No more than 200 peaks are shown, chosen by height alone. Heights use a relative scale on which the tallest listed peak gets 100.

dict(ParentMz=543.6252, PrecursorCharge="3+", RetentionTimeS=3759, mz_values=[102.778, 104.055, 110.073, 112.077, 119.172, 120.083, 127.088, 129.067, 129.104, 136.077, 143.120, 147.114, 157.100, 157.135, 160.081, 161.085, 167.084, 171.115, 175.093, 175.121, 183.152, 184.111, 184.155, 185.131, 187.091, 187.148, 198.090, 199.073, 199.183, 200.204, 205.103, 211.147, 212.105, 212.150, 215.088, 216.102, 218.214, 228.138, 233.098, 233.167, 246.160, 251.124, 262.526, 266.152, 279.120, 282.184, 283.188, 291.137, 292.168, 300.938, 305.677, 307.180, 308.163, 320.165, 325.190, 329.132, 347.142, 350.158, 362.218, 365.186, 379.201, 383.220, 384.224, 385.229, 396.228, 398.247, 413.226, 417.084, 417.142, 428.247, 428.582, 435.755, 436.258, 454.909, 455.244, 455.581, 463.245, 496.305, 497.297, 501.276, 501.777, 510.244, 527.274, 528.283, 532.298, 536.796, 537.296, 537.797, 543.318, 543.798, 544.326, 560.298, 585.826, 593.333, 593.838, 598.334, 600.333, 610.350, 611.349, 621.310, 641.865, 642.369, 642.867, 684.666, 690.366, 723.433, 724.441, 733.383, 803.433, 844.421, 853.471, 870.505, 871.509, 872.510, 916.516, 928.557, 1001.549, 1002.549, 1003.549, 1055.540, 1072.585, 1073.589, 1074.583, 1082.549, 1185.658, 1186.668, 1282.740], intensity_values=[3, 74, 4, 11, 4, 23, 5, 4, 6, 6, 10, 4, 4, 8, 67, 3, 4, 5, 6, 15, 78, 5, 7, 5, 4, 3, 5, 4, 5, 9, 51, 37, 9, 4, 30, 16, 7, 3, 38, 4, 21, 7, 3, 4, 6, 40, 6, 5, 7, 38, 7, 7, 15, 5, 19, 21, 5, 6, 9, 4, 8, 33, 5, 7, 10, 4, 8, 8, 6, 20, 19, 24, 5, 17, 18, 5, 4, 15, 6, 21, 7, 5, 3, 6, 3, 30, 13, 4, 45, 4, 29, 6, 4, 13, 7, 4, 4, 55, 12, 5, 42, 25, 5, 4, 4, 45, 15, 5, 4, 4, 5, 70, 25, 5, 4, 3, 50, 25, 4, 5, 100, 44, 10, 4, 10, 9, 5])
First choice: MTNPIAMFLNIHAR (secure)
Modifications: none
Formula: C72H117N21O18S2
Monoisotopic mass: 1627.8327 Da
Precursor error: +12.9 ppm
Share of listed intensity explained: 74%
Neutral mass: 1627.854 Da
Order not shown by the fragments: M1-T2
Fragment annotation:
ion	m/z
M immonium	104.06
H immonium	110.07
F immonium	120.08
int IA-CO	157.14
y1	175.12
int PI-CO	183.15
int NP-CO	184.11
int PI-CO isotope	184.16
int IA	185.13
int TN-H2O	198.09
a2	205.10
int PI	211.15
int NP	212.11
int PI isotope	212.15
b2-H2O	215.09
int TN	216.10
int LN	228.14
b2	233.10
y2	246.16
int MF-CO	251.12
int MF	279.12
int PIA	282.18
int PIA isotope	283.19
y5++	305.68
int NPI	325.19
b3-H2O	329.13
b3	347.14
int AMF	350.16
y6++	362.22
y3	383.22
y3 isotope	384.22
int NPIA	396.23
int PIAM	413.23
y11+++	428.25
y11+++ isotope	428.58
y7++	435.76
y7++ isotope	436.26
int IAMF	463.25
y4	496.31
y8++	501.28
y8++ isotope	501.78
y9-NH3++	528.28
y9++	536.80
y9++ isotope	537.30
y9++ 2nd isotope	537.80
int PIAMF	560.30
y10++	593.33
y10++ isotope	593.84
y5	610.35
y5 isotope	611.35
y11++	641.87
y11++ isotope	642.37
y11++ 2nd isotope	642.87
y12-NH3++	690.37
y6	723.43
y6 isotope	724.44
y7-NH3	853.47
y7	870.51
y7 isotope	871.51
y7 2nd isotope	872.51
y8	1001.55
y8 isotope	1002.55
y8 2nd isotope	1003.55
y9	1072.59
y9 isotope	1073.59
y9 2nd isotope	1074.58
y10	1185.66
y10 isotope	1186.67

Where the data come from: The sample: material: bacterial cells; medium: meat simulation medium; time: exponential growth phase. Digestion of the proteins employed trypsin. Peptides were fragmented with HCD and the spectra were recorded on Q Exactive HF-X.